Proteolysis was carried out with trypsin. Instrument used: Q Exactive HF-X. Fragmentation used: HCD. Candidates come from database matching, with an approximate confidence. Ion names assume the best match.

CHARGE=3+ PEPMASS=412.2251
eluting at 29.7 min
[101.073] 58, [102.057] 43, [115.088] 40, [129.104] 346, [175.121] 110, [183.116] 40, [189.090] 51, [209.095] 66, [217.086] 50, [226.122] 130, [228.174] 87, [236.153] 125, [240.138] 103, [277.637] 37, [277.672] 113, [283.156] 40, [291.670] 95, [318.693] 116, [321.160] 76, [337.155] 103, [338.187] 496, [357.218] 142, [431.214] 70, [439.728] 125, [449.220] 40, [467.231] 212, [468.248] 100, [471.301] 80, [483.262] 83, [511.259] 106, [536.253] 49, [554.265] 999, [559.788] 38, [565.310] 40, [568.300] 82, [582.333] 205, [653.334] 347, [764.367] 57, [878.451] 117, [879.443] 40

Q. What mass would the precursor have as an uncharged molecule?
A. 1233.653 Da [(m/z − 1.00728) × 3].

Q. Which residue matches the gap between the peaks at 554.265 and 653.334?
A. Between the peaks lies a gap of 99.069, matching valine (V), for which the residue mass is 99.068.

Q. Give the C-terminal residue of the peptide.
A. Arginine, i.e. R.

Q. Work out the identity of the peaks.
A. y_4 = 554.265; y_2 = 338.187; y_5 = 653.334; y_3 = 467.231; b_5 = 582.333; b_3 = 357.218; internal PQ = 226.122; y_7²⁺ = 439.728; y_7 = 878.451; y_1 = 175.121; b_5²⁺ = 291.670; b_2 = 228.174; internal KEPQ = 483.262; y_9²⁺ = 568.300; y_2-NH3 = 321.160; y_7-NH3²⁺ = 431.214; immonium Q = 101.073; y_6-NH3 = 764.367; internal SE-CO = 189.090; internal SE = 217.086; y_4-H2O = 536.253; immonium E = 102.057; y_3-H2O = 449.220; b_5-NH3 = 565.310; b_5-NH3²⁺ = 283.156; y_9-NH3²⁺ = 559.788; y_4²⁺ = 277.637

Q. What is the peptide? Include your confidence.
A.
1) VKEPQVSEYR | firm

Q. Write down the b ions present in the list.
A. b2, b3 and b5.

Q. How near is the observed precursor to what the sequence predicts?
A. We calculate m/z 412.2191, so the error is +14.7 ppm.

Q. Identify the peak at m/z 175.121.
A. The peak at m/z 175.121 is y_1: the last residue (R), charge 1+.

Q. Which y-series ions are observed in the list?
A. y1, y2, y3, y4, y5, y7 and y9.